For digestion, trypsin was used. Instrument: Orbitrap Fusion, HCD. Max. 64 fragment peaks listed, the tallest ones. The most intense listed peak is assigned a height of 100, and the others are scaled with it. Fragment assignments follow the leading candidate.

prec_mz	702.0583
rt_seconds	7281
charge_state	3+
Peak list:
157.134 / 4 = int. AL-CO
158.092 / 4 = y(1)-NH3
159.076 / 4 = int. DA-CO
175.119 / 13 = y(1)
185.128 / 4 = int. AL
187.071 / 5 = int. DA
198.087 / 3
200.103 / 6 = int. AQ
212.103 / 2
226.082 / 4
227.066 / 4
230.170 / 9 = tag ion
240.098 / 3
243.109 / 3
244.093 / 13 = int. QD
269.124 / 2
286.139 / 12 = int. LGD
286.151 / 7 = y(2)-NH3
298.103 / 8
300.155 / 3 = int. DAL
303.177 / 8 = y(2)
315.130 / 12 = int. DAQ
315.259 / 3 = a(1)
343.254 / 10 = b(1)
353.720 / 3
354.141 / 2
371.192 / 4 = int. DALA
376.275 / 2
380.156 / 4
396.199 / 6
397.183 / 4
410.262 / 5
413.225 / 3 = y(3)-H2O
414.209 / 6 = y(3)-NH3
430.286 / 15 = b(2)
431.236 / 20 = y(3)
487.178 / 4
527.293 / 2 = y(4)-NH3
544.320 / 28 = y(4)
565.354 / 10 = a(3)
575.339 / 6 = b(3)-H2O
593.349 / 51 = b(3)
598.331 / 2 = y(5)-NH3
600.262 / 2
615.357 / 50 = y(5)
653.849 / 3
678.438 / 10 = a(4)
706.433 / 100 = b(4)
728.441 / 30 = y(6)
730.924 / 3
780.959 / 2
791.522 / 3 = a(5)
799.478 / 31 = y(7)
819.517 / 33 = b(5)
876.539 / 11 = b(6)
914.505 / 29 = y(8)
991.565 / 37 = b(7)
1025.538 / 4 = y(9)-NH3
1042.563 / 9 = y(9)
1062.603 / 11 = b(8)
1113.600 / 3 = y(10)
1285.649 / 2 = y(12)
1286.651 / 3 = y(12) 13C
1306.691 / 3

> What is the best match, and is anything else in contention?
(+229.16)-LSYLLGDAQDALAIQQR
Conf.: 0.99